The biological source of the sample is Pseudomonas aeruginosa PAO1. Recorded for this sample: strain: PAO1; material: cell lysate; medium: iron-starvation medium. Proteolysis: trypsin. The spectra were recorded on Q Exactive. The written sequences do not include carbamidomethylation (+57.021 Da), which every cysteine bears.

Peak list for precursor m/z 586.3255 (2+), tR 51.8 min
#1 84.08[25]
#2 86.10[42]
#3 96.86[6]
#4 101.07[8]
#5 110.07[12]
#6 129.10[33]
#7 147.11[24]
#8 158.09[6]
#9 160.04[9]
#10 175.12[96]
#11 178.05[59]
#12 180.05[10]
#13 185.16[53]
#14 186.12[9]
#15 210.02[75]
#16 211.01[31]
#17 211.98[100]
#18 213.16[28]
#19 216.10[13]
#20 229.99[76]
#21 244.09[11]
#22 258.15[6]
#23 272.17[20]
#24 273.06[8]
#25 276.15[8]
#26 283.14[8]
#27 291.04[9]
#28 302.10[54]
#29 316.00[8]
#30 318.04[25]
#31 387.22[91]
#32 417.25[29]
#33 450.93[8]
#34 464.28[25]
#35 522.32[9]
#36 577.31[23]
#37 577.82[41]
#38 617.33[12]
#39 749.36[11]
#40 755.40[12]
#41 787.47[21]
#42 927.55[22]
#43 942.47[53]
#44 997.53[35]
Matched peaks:
| m/z | ion |
|---|---|
| 175.12 | y1 +R |
| 417.25 | y3 +LE |
| 617.33 | y5 +AE |
| 387.22 | y6++ +R |
| 213.16 | b2 +VI |
| 755.40 | b7 |
| 997.53 | b9 +LE |
| 158.09 | y1-NH3 |
| 942.47 | y8-NH3 |
| 185.16 | a2 |
| 86.10 | immonium L/I |
Proposed peptides:
* VIADRAELER: 0.98
Elemental formula: C49H86N16O17
Mass error: +0.6 ppm
Bonds covered: 5 of 9
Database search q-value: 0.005
Taxon: Pseudomonas aeruginosa
Precursor neutral mass: 1170.636 Da
Order not fixed by the main ion series: V1-I2, A3-D4, A6-E7, L8-E9